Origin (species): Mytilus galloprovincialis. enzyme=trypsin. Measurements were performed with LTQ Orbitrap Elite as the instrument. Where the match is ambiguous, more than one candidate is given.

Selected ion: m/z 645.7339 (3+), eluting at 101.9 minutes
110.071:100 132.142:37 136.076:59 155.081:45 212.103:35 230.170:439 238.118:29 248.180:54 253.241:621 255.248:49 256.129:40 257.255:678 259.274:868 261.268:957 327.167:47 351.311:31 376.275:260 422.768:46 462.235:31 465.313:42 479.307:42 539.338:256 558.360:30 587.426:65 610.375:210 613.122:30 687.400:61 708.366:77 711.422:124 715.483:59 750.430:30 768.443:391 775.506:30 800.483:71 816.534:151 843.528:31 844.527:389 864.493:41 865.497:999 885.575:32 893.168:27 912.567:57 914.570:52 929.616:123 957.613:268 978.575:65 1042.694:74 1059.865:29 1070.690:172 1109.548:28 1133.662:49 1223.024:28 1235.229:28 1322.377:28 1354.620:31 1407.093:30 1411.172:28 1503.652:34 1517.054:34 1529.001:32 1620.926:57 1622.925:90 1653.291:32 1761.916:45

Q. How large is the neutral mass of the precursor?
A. 1934.180 Da, where the mass equals 3 times (m/z − 1.00728).

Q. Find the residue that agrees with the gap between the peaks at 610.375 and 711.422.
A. A gap of 101.047 fits threonine (T), residue mass 101.048.

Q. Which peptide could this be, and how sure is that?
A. (tmt)-K(tmt)QELLPGTAYK(tmt) (almost certain, 99%)

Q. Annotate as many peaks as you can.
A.
y1: 376.275
y2: 539.338
y3: 610.375
y4: 711.422
y5: 768.443
y6: 865.497
y7: 978.575
b1: 587.426
b2: 715.483
b3: 844.527
b3^2: 422.768
b4: 957.613
b4^2: 479.307
b5: 1070.690
y5-18: 750.430
a3: 816.534
a4: 929.616
a5: 1042.694
int. PGT-18: 238.118
int. PGT: 256.129
int. PGTA: 327.167
Y immonium: 136.076
tag ion: 230.170

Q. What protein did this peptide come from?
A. Host cell factor (MGAL_10B076737, A0A8B6BJE7), residues 315 to 325.

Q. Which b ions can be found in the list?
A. b1, b2, b3, b4 and b5.

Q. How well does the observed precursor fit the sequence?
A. The m/z calculates to 645.7343, so the error is -0.5 ppm.

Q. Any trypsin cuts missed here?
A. Cleavage did not occur after K1; the total is 1.